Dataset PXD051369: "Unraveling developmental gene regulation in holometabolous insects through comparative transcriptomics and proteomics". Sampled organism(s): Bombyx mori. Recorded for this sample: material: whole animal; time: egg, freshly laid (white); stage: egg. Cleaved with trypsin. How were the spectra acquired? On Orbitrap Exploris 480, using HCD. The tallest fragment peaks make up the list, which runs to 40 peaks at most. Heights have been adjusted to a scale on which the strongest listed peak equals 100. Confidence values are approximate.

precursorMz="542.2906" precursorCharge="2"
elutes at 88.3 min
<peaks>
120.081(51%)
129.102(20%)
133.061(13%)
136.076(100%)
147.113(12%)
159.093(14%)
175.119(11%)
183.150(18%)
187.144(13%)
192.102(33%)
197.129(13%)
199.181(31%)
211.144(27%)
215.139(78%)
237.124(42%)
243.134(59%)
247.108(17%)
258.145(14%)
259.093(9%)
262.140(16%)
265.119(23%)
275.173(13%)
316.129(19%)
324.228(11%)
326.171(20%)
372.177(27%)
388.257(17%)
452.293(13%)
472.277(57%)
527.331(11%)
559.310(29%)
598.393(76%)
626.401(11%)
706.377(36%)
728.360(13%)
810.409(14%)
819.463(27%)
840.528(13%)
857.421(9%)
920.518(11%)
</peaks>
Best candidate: YTIFSPLDK (99%)
Modified residues: none
Precursor error: +1.7 ppm
Share of listed intensity explained: 59%
Bond coverage: 7 of 8
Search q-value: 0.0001
Stretches of unproven order: P6-L7
Annotated peaks:
| m/z | ion |
|---|---|
| 136.076 | imm. Y |
| 215.139 | int TI |
| 472.277 | y4 |
| 120.081 | imm. F |
| 237.124 | a2 |
| 706.377 | y6 |
| 559.310 | y5 |
| 211.144 | int PL |
| 819.463 | y7 |
| 265.119 | b2 |
| 129.102 | y1-H2O |
| 326.171 | int PLD |
| 183.150 | int PL-CO |
| 247.108 | b2-H2O |
| 262.140 | y2 |
| 187.144 | int TI-CO |
| 197.129 | int TI-H2O |
| 147.113 | y1 |
| 920.518 | y8 |